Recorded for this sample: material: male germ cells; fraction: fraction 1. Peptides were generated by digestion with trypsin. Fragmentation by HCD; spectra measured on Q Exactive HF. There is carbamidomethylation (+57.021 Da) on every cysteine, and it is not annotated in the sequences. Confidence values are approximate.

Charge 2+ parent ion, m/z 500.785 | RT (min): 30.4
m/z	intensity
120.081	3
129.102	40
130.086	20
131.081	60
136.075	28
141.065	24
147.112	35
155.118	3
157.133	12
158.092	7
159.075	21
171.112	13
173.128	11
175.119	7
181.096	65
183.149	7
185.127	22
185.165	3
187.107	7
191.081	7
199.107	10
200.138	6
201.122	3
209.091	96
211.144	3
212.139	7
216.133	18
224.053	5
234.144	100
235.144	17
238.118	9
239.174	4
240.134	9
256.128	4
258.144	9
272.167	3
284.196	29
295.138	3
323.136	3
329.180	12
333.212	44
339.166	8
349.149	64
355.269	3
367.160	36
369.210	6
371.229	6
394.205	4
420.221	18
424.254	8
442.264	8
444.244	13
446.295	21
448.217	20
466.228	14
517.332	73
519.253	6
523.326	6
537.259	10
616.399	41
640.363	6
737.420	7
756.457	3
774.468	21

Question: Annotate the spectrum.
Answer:
129.102  y1-18
130.086  y1-17
131.081  int GT-28
141.065  int GT-18
147.112  y1
157.133  int AL-28
159.075  int GT
171.112  int VA
173.128  int TV-28
185.127  int AL
187.107  int VS
199.107  a2
201.122  int TV
209.091  b2-18
216.133  y2-18
234.144  y2
240.134  int GTV-18
256.128  a3
258.144  int GTV
284.196  int VAL
329.180  int GTVA
333.212  y3
367.160  b4-18
371.229  int ALVS
446.295  y4
466.228  b5-18
517.332  y5
537.259  b6-18
616.399  y6
756.457  y8-18
774.468  y8

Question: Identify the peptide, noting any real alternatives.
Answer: EPGTVALVSK, confident

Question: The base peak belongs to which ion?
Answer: Peak at m/z 234.144, assigned y2: the last 2 residues (SK), charge 1+.

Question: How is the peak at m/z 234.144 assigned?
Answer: The peak at m/z 234.144 is y2: the last 2 residues (SK), charge 1+.

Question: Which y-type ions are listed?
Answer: y1, y2, y3, y4, y5, y6 and y8.